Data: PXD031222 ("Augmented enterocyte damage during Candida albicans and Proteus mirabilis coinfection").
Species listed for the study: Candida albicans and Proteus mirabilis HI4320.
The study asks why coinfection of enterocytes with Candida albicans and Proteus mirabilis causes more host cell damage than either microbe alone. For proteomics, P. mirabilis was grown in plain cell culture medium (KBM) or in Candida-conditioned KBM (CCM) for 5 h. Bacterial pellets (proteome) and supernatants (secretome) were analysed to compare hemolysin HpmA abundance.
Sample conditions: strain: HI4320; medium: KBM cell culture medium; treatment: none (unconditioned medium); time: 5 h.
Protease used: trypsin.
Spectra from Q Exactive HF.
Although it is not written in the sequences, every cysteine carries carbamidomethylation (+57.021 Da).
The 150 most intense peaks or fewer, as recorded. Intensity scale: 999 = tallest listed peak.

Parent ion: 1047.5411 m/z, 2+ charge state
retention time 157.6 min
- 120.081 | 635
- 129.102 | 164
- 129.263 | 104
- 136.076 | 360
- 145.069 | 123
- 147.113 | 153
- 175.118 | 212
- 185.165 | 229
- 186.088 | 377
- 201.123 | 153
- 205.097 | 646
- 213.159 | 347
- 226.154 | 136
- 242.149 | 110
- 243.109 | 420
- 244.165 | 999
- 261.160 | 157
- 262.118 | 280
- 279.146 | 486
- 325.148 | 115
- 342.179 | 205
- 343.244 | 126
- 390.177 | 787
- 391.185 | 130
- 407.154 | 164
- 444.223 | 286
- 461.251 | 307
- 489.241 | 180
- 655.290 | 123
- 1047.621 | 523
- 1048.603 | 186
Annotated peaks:
  147.113 y1 +K
  244.165 y2 +P
  205.097 b2 +FG
  262.118 b3 +G
  390.177 b4 +Q
  489.241 b5 +V
  129.102 y1-H2O
  226.154 y2-H2O
  461.251 a5
  185.165 internal-VL-CO
  186.088 internal-GQ
  201.123 internal-TV
  213.159 internal-VL
  243.109 internal-GGQ
  342.179 internal-GGQV
  407.154 internal-ENY
  120.081 F immonium
  136.076 Y immonium
Shortlist:
- FGGQVLDTVDIENYISVPK | 90%
PTMs: none; Calculated mass: 2093.0681 Da; Matched intensity: 71%; Backbone bonds with an ion: 6 of 18; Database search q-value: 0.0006; Protein: Alkyl hydroperoxide reductase subunit F (ahpF, B4ETU4)